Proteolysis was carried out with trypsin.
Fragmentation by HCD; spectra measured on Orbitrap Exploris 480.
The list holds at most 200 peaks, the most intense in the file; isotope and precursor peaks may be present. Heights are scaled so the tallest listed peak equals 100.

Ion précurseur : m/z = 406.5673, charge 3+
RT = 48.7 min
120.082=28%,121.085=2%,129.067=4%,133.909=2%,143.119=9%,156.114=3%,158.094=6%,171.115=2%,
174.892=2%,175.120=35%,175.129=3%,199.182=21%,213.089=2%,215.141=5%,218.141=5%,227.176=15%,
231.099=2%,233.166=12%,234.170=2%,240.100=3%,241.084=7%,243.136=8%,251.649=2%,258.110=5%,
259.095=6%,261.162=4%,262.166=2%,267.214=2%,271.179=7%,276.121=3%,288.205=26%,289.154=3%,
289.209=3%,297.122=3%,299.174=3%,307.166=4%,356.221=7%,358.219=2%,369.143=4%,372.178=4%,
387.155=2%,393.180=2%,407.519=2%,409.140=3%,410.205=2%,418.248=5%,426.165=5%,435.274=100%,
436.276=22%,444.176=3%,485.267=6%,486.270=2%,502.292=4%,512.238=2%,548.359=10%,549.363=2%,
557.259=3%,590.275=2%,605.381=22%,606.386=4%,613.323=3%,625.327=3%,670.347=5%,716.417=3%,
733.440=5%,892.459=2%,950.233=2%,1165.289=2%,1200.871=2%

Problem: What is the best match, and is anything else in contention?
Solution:
- LLEEQGIFLR - almost certain

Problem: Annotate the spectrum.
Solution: 435.274 -> y3, 175.120 -> y1, 120.082 -> imm F, 288.205 -> y2, 605.381 -> y5, 436.276 -> y3 isotope, 199.182 -> a2, 227.176 -> b2, 233.166 -> internal-IF-28, 548.359 -> y4, 143.119 -> internal-GI-28, 243.136 -> internal-LE, 356.221 -> b3, 271.179 -> y2-17, 241.084 -> internal-EE-18, 485.267 -> b4, 259.095 -> internal-EE, 158.094 -> y1-17, 670.347 -> b6, 215.141 -> internal-LE-28, 418.248 -> y3-17, 218.141 -> y3^2+, 258.110 -> internal-EQ, 733.440 -> y6, 261.162 -> internal-IF, 372.178 -> internal-LEE, 369.143 -> internal-EEQ-18, 606.386 -> y5 isotope, 716.417 -> y6-17, 289.209 -> y2 isotope, 240.100 -> internal-EQ-18, 613.323 -> b5, 299.174 -> internal-QGI, 444.176 -> internal-EEQG, 234.170 -> internal-IF-28 isotope, 549.363 -> y4 isotope, 171.115 -> internal-GI, 121.085 -> imm F isotope, 231.099 -> internal-EE-28, 486.270 -> b4 isotope, 387.155 -> internal-EEQ, 262.166 -> internal-IF isotope